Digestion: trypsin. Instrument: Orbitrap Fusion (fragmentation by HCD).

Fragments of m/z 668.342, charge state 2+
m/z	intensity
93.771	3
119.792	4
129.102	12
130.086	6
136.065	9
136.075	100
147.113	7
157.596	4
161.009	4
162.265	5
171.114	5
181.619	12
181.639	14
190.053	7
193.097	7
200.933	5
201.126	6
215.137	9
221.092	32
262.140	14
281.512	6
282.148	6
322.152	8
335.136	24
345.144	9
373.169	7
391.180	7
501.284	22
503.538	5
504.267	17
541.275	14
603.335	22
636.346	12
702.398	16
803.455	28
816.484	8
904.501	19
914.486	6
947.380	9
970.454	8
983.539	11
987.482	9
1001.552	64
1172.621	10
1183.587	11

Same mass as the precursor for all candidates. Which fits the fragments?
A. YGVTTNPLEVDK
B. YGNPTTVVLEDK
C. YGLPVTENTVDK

Candidate B: YGNPTTVVLEDK.

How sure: secure
Marked peaks: 129.102 -> y1-H2O; 130.086 -> y1-NH3; 136.075 -> immonium Y; 147.113 -> y1; 193.097 -> a2; 201.126 -> internal TV; 221.092 -> b2; 262.140 -> y2; 335.136 -> b3; 373.169 -> y3-H2O; 391.180 -> y3; 501.284 -> y9²⁺; 504.267 -> y4; 603.335 -> y5; 702.398 -> y6; 803.455 -> y7; 904.501 -> y8; 983.539 -> y9-H2O; 1001.552 -> y9; 1172.621 -> y11